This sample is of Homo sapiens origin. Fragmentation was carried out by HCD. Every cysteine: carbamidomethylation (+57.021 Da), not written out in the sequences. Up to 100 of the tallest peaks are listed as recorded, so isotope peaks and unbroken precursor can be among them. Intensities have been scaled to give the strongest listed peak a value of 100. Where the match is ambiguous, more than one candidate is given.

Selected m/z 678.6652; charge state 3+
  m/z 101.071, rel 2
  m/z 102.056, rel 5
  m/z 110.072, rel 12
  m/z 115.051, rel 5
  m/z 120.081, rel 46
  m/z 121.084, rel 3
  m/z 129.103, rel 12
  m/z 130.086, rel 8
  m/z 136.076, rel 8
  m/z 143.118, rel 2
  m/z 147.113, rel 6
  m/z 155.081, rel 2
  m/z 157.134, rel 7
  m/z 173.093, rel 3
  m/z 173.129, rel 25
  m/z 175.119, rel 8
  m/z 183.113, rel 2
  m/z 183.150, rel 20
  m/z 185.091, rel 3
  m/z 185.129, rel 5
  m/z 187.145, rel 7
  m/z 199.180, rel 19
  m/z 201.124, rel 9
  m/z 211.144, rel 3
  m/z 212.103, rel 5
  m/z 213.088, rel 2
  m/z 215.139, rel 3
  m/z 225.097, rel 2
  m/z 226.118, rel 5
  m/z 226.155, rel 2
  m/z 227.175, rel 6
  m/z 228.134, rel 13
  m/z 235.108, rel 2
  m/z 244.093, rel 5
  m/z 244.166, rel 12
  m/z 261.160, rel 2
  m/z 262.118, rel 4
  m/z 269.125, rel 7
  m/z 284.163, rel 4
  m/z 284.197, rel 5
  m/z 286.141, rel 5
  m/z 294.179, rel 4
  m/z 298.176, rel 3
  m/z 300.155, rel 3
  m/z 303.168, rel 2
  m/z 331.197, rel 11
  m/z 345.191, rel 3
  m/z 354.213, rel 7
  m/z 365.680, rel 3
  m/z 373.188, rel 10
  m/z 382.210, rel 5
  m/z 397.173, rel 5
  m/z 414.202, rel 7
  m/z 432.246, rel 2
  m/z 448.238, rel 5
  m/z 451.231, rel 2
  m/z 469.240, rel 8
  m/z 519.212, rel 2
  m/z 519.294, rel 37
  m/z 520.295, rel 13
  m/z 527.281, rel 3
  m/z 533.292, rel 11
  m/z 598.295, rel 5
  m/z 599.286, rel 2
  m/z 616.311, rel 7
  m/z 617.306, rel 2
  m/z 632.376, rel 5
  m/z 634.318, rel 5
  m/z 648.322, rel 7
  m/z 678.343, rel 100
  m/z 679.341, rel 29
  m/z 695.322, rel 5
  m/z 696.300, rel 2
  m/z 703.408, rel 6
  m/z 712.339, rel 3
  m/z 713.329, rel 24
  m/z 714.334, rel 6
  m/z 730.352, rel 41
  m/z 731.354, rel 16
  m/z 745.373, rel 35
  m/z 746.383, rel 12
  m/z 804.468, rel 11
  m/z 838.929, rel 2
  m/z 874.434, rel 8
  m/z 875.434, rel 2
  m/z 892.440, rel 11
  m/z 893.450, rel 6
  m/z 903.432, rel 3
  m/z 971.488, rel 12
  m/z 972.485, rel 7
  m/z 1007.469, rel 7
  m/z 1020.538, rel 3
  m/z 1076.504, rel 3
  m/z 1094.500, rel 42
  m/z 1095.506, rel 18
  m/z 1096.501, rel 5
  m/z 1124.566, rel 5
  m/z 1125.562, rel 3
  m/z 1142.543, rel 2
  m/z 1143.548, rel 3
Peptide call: PNGLSFNPISDFPDTTSPK, 0.99
Elemental formula: C91H136N22O31; Mass error: -0.2 ppm; Explained intensity: 55%; Protein match: Kininogen-1 (KNG1, P01042); Precursor neutral mass: 2032.974 Da
Peak labels:
147.113,y1
244.166,y2
331.197,y3
432.246,y4
533.292,y5
648.322,y6
745.373,y7
373.188,y7++
892.440,y8
1007.469,y9
1094.500,y10
212.103,b2
269.125,b3
382.210,b4
469.240,b5
616.311,b6
730.352,b7
1142.543,b11
129.103,y1-H2O
130.086,y1-NH3
226.155,y2-H2O
874.434,y8-H2O
903.432,y17-NH3++
451.231,b5-H2O
598.295,b6-H2O
599.286,b6-NH3
712.339,b7-H2O
713.329,b7-NH3
354.213,a4
173.129,internal LS-CO
183.113,internal LS-H2O
183.150,internal PI-CO
185.091,internal SP
201.124,internal LS
211.144,internal PI
213.088,internal PD
235.108,internal SF
262.118,internal FN
286.141,internal TSP
298.176,internal PIS
120.081,immonium F
121.084,immonium F M+1
714.334,b7-NH3 M+1
731.354,b7 M+1
746.383,y7 M+1
875.434,y8-H2O M+1
893.450,y8 M+1
1095.506,y10 M+1
1096.501,y10 M+2
1143.548,b11 M+1